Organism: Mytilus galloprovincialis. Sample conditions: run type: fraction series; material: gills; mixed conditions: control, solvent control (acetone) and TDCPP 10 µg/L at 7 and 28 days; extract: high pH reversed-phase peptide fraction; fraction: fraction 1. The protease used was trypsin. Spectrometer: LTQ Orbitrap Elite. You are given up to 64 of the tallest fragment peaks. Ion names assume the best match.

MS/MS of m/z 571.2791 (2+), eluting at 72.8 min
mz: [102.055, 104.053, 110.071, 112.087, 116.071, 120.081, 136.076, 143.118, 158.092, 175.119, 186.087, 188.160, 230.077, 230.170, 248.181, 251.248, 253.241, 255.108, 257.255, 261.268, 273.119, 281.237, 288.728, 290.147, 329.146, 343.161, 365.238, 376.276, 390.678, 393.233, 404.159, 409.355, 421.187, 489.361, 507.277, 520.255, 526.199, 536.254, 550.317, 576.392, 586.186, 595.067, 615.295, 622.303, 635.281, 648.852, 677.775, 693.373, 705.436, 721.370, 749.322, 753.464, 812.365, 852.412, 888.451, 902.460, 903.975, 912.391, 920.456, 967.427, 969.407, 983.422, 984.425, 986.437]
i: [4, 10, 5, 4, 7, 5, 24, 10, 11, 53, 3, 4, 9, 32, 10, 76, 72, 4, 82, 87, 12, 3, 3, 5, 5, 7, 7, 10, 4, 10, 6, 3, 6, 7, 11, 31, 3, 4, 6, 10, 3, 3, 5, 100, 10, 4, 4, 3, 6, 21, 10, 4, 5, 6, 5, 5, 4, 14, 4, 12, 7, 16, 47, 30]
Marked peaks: 175.119 (y1 +R), 290.147 (y2 +D), 421.187 (y3 +M), 520.255 (y4 +V), 635.281 (y5 +D), 749.322 (y6 +N), 393.233 (b1 +[TMT6plex]-Y), 507.277 (b2 +N), 622.303 (b3 +D), 721.370 (b4 +V), 852.412 (b5 +M), 158.092 (y1-NH3), 273.119 (y2-NH3), 404.159 (y3-NH3), 365.238 (a1), 693.373 (a4), 329.146 (internal NDV), 104.053 (Imm-M), 112.087 (Imm-R-NH3), 136.076 (Imm-Y), 230.170 (whole tag)
Proposed sequence: [TMT6plex]-YNDVMDR (0.99)
Mods: a TMT 6/10/11-plex tag on the N-terminus
Formula: C45[13C]4H77N12[15N]O16S
Monoisotopic mass: 1140.5436 Da
Precursor mass error: -0.0 ppm
Explained intensity: 38%